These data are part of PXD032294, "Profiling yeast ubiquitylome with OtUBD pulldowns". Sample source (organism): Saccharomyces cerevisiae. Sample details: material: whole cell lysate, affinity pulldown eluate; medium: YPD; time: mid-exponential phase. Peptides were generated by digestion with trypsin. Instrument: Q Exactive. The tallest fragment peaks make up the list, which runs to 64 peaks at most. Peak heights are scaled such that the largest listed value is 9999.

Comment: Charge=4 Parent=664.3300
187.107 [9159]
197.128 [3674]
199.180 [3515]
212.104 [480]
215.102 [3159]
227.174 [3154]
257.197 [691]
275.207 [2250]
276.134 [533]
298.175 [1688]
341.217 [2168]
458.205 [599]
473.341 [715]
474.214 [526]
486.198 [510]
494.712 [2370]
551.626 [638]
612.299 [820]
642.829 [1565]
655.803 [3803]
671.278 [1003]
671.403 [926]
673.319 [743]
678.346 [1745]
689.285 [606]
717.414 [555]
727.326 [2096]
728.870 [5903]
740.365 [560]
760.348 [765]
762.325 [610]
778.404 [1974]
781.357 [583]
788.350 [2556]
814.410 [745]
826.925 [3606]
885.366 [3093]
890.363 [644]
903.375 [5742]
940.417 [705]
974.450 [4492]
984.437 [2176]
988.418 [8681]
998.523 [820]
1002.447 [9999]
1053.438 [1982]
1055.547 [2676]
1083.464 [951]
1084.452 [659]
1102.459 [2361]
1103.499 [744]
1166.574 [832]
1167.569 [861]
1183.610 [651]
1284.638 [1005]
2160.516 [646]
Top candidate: DVDDNRTSVPVTATQGSGHEDVVKK - high
Formula: C109H180N34O43; Calculated mass: 2653.2944 Da; Precursor mass error: -1.3 ppm; Bonds covered: 13 of 24; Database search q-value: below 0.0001; Precursor neutral mass: 2653.291 Da; Residues the ladder does not order: D1-V2, D3-S8, S17-H19, E20-D21
Marked peaks: 187.107 a2, 197.128 internal VP, 215.102 b2, 257.197 y2-H2O, 275.207 y2, 298.175 internal PVT, 473.341 y4, 551.626 y16^3+, 642.829 y12^2+, 678.346 y13^2+, 717.414 y6, 728.870 y14^2+, 778.404 y15^2+, 826.925 y16^2+, 885.366 b8-H2O, 903.375 b8, 974.450 a9, 984.437 b9-H2O, 998.523 y9, 1002.447 b9, 1055.547 y10, 1166.574 y11-NH3, 1167.569 y11-NH3 M+1, 1183.610 y11, 1284.638 y12